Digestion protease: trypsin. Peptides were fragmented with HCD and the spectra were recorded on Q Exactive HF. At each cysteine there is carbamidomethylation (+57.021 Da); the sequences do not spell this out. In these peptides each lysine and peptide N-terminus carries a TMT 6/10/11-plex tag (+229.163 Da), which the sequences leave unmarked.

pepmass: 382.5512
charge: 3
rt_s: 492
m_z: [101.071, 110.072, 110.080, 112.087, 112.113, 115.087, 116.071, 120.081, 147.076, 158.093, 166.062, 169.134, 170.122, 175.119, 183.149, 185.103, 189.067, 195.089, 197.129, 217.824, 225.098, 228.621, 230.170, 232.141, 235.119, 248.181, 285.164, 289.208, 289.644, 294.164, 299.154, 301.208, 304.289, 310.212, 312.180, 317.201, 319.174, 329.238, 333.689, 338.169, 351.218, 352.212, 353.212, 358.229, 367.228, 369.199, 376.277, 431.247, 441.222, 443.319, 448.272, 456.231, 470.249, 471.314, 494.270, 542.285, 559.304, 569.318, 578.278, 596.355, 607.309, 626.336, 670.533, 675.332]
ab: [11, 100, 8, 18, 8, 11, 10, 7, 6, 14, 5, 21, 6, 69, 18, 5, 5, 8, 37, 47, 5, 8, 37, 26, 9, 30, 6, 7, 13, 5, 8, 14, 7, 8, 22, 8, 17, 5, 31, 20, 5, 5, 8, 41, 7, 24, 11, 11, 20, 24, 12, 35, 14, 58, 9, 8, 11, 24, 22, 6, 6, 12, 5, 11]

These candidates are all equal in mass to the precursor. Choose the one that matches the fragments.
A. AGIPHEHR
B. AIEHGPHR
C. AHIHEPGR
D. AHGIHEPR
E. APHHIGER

Candidate A. How many b and y ions does each candidate match? 11 for A, 3 for B, 3 for C, 2 for D and 2 for E.

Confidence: near certain
Ions assigned:
110.072,imm H
112.087,imm R-NH3
158.093,y1-NH3
175.119,y1
230.170,whole tag
235.119,internal-PH
289.644,y4 2+
301.208,b1
312.180,y2
338.169,y5 2+
353.212,b5 2+
358.229,b2
441.222,y3
443.319,a3
471.314,b3
578.278,y4
675.332,y5